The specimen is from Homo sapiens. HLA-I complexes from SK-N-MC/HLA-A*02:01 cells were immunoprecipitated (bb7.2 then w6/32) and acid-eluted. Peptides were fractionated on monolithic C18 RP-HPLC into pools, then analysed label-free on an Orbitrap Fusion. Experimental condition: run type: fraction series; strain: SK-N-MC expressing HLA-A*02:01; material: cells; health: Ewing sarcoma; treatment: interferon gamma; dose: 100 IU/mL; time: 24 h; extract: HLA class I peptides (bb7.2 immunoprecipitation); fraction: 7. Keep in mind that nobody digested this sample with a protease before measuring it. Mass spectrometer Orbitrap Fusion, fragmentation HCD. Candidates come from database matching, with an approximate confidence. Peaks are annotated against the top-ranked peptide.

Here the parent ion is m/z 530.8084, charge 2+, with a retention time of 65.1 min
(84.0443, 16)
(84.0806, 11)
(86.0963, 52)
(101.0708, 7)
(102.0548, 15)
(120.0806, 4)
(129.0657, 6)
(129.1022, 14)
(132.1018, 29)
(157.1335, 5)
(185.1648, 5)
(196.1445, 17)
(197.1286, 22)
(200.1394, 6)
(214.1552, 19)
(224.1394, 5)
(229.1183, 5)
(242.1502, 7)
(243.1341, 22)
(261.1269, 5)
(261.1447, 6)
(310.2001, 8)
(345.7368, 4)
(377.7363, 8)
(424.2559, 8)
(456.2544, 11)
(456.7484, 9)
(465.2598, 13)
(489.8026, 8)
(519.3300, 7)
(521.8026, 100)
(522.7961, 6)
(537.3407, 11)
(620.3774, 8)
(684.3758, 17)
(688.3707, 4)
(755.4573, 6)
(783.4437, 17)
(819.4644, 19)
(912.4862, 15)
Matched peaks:
132.10,y(1)
261.14,y(2)
819.46,y(7)
242.15,b(2)
465.26,b(8)^2
243.13,y(2)-H2O
224.14,b(2)-H2O
424.26,b(4)-NH3
537.34,b(5)-NH3
684.38,b(6)-NH3
783.44,b(7)-NH3
912.49,b(8)-NH3
456.25,b(8)-H2O^2
456.75,b(8)-NH3^2
101.07,a(1)
214.16,a(2)
521.80,prec-H2O^2
200.14,int. AK
229.12,int. VE
261.13,int. LM[+15.9949]
84.04,immonium E-H2O
84.08,immonium K-NH3
86.10,immonium L/I
102.05,immonium E
Putative peptide: QIAKLM[+15.9949]VEL
Probability: 90%
Modified residues: oxidation on M6; Calculated mass: 1059.5998 Da; Explained intensity: 76%; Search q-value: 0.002; From protein: T-complex protein 1 subunit epsilon (CCT5, P48643); Residues: 86-94; Species: Homo sapiens; Observed mass: 1059.602 Da; Stretches of unproven order: Q1-I2, A3-V7